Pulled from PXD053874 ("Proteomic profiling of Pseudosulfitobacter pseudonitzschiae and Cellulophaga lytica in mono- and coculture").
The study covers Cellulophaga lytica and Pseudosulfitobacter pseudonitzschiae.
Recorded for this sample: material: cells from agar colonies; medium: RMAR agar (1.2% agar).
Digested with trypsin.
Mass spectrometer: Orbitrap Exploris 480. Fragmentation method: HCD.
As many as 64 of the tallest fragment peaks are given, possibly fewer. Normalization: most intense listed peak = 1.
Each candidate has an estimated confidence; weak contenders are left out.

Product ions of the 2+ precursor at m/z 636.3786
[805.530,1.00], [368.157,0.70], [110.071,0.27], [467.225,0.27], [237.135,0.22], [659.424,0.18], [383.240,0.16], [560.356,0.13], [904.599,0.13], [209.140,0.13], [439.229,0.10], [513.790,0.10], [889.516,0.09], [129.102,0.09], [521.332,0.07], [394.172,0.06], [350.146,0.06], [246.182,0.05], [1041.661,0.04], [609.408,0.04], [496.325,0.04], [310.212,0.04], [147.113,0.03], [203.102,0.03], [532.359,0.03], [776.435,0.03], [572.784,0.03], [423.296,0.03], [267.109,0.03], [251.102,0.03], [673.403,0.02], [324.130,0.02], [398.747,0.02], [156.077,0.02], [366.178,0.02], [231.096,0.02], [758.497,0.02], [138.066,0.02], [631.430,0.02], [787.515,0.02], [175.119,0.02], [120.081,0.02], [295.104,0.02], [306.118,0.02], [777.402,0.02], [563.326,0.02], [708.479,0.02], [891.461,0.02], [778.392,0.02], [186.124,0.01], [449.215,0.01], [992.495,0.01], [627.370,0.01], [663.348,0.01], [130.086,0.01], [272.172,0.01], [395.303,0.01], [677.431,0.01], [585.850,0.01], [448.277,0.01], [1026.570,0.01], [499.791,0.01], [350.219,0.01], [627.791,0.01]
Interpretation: TEHVPVLIHVK
Assignment confidence: very high, 99%
Formula: C59H98N16O15
Calculated mass: 1270.7398 Da
Explained intensity: 89%
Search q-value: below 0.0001
From protein: 3-methyl-2-oxobutanoate dehydrogenase (2-methylpropanoyl-transferring) (Celly_2779, F0RB19)
Neutral mass: 1270.743 Da
Residues whose order the peaks leave open: none
Fragment annotation:
[805.530,1.00] y7, [368.157,0.70] b3, [110.071,0.27] imm(H), [467.225,0.27] b4, [237.135,0.22] internal HV, [659.424,0.18] internal PVLIHV, [383.240,0.16] y3, [560.356,0.13] internal PVLIH, [904.599,0.13] y8, [209.140,0.13] internal HV-CO, [439.229,0.10] a4, [513.790,0.10] b9++, [889.516,0.09] b8, [129.102,0.09] y1-H2O, [521.332,0.07] y9++, [394.172,0.06] ?, [350.146,0.06] b3-H2O, [246.182,0.05] y2, [1041.661,0.04] y9, [609.408,0.04] y5, [496.325,0.04] y4, [310.212,0.04] internal PVL, [147.113,0.03] y1, [203.102,0.03] a2, [532.359,0.03] ?, [776.435,0.03] b7, [572.784,0.03] ?, [423.296,0.03] internal PVLI, [267.109,0.03] internal EH, [251.102,0.03] ?, [673.403,0.02] ?, [324.130,0.02] ?, [398.747,0.02] ?, [156.077,0.02] ?, [366.178,0.02] internal EHV, [231.096,0.02] b2, [758.497,0.02] ?, [138.066,0.02] ?, [631.430,0.02] ?, [787.515,0.02] ?, [175.119,0.02] ?, [120.081,0.02] ?, [295.104,0.02] ?, [306.118,0.02] ?, [777.402,0.02] ?, [563.326,0.02] b10++, [708.479,0.02] y6, [891.461,0.02] ?, [778.392,0.02] ?, [186.124,0.01] ?, [449.215,0.01] b4-H2O, [992.495,0.01] ?, [627.370,0.01] parent-H2O++, [663.348,0.01] b6, [130.086,0.01] y1-NH3, [272.172,0.01] ?, [395.303,0.01] ?, [677.431,0.01] ?, [585.850,0.01] y10++, [448.277,0.01] ?, [1026.570,0.01] b9, [499.791,0.01] ?, [350.219,0.01] internal IHV, [627.791,0.01] ?